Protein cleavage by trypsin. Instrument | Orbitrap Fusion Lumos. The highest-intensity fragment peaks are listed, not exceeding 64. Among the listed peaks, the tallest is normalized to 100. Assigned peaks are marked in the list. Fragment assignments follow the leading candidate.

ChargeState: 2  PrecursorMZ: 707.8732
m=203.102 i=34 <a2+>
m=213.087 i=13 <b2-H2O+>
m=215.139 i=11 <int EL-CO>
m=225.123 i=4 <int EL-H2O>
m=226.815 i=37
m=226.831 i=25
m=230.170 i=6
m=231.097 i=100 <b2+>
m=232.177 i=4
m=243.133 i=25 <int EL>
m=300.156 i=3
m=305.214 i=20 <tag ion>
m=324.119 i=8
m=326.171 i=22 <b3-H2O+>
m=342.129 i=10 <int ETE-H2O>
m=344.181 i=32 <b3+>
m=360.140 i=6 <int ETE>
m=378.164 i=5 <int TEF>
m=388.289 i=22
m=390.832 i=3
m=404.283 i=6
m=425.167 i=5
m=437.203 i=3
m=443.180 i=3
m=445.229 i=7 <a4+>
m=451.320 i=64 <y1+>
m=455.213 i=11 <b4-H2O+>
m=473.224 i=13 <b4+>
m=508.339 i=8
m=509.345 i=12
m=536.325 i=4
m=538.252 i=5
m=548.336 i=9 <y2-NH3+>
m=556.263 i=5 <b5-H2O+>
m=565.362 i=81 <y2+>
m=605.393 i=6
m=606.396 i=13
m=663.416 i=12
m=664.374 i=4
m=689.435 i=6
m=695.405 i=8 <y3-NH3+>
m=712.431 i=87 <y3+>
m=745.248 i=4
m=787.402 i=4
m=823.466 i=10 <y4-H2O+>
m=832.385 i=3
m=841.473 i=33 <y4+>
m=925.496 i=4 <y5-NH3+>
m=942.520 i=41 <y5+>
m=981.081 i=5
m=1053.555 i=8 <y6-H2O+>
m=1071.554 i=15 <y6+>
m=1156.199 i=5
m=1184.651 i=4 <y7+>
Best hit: TELETEFNK[TMTpro] (99%)
Modifications: a TMTpro tag on K9
Monoisotopic mass: 1413.7312 Da
Mass error: +0.4 ppm
Bond coverage: 7 of 8
Residues the ladder does not order: T1-E2